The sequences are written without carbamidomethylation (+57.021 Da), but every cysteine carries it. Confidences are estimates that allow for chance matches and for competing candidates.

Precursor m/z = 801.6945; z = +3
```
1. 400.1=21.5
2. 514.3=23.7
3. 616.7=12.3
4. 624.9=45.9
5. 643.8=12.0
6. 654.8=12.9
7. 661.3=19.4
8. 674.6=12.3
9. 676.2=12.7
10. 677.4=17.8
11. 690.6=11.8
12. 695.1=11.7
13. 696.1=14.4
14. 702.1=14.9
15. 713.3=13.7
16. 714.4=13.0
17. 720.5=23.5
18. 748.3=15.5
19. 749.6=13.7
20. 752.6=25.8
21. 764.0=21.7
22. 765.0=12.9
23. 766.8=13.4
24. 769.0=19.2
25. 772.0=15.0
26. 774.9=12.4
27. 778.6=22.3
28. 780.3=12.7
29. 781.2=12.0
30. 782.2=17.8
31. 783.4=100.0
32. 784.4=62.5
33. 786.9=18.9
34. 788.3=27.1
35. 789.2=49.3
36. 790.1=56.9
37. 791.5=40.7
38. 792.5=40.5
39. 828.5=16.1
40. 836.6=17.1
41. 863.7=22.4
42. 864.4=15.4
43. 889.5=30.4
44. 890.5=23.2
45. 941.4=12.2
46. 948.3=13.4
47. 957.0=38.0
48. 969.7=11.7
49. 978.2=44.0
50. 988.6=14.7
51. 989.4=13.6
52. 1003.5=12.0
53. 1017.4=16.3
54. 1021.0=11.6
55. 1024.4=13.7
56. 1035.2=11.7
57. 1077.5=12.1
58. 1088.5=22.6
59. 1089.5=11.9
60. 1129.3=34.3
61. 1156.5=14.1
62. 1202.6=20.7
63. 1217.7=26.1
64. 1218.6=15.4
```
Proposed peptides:
1. HHQVADGEAASEFM[Oxidation]EAWSSAVK (confidence 90%)
Calculated monoisotopic mass: 2402.0597 Da
Error: +0.8 ppm
Matched intensity: 12%
Backbone bonds with an ion: 7 of 21
Protein: Uncharacterized protein (KP509_36G056500, A0A8T2QCR6)
Location: 145-166
Residues whose order the peaks leave open: H1-E12, S18-V21
Peak assignments:
616.7: b12++
677.4: y6
748.3: y7
764.0: b14++
828.5: b15++
957.0: b17++
1024.4: y9
1129.3: b21++

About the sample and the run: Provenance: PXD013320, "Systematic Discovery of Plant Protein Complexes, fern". organism=Ceratopteris richardii. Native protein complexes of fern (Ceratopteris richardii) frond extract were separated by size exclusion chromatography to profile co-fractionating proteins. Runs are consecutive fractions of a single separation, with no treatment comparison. Sample conditions: run type: fraction series; material: frond extract; extract: native extract, size exclusion chromatography. The digestion used trypsin. Analysis was carried out on Orbitrap Fusion. Fragments were measured at unit resolution, so match them within 0.5 m/z.